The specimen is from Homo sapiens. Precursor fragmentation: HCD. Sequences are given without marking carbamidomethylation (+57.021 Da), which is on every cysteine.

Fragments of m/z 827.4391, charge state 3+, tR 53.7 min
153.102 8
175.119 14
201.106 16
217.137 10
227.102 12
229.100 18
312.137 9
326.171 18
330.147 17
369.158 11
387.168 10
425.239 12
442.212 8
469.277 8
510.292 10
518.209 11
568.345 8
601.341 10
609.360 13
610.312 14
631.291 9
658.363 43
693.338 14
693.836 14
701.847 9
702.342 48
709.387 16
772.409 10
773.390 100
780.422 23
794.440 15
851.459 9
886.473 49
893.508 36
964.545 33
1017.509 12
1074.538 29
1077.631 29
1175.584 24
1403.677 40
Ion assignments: 175.119 = y1; 201.106 = PM-CO internal; 227.102 = PE internal; 229.100 = PM internal; 312.137 = PMT-H2O internal; 326.171 = PEV internal; 330.147 = PMT internal; 387.168 = PMTG internal; 425.239 = PEVV internal; 510.292 = b5; 518.209 = PMTGM internal; 601.341 = y5; 609.360 = b6; 631.291 = PMTGMI internal; 658.363 = y6; 693.338 = y13-H2O++; 693.836 = y13-H2O++ isotope; 702.342 = y13++; 773.390 = y7; 794.440 = b8; 886.473 = y8; 893.508 = b9; 964.545 = b10; 1017.509 = y9; 1074.538 = y10; 1077.631 = b11; 1175.584 = y11; 1403.677 = y13
Assignment: IAPEVVGQVAIPMTGMIN(+0.98)GNQAIR
Reliability: 99%
Modifications: deamidation on N18
Formula: C107H182N30O33S2
Calculated mass: 2479.2927 Da
Precursor mass error: +1.1 ppm
Matched intensity: 83%
From protein: Bcl-2-like protein 15 (BCL2L15, Q5TBC7)
Species: Homo sapiens
Precursor neutral mass: 2479.295 Da